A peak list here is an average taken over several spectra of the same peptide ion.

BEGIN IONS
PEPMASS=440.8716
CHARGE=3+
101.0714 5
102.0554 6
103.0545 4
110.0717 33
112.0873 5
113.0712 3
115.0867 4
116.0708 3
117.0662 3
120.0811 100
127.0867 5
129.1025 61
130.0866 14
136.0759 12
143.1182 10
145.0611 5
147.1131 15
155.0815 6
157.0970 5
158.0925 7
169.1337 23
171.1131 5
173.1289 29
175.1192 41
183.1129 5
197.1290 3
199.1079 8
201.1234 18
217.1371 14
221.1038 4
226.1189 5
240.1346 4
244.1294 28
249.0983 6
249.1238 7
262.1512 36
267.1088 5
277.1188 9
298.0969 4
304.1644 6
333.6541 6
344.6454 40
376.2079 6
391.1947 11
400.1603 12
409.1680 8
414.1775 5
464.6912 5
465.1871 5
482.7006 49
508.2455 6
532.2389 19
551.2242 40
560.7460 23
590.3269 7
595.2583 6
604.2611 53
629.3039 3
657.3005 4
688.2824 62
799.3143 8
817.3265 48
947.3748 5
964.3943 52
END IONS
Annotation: 120.0811 [imm. F], 688.2824 [y5], 129.1025 [int. GV-CO], 604.2611 [y10²⁺], 964.3943 [y7], 482.7006 [y7²⁺], 817.3265 [y6], 175.1192 [y1], 344.6454 [y5²⁺], 551.2242 [y4], 262.1512 [y2], 110.0717 [imm. H], 173.1289 [a2], 244.1294 [int. SGV], 560.7460 [y9²⁺], 532.2389 [y8²⁺], 201.1234 [b2], 400.1603 [y6-H2O²⁺], 391.1947 [y3], 277.1188 [int. FE], 409.1680 [y6²⁺], 799.3143 [y6-H2O], 249.1238 [int. FE-CO], 158.0925 [y1-NH3], 304.1644 [int. GVF], 102.0554 [imm. E], 595.2583 [y10-H2O²⁺], 267.1088 [y4-H2O²⁺], 157.0970 [int. GV], 183.1129 [b2-H2O], 947.3748 [y7-NH3], 226.1189 [int. SGV-H2O], 145.0611 [int. SG], 112.0873 [imm. R-NH3], 414.1775 [int. FEH], 298.0969 [int. HC[Carbamidomethyl]], 240.1346 [b3-H2O], 117.0662 [int. SG-CO]
Matches:
#1 ISGVFEHC[Carbamidomethyl]ESR (confidence 0.99)
Modified residues: carbamidomethylation on C8
Formula: C55H85N17O19S
Intensity explained: 82%
Order taken from the database: none

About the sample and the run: Sampled organism(s): Escherichia coli. Peptide fragmentation: HCD.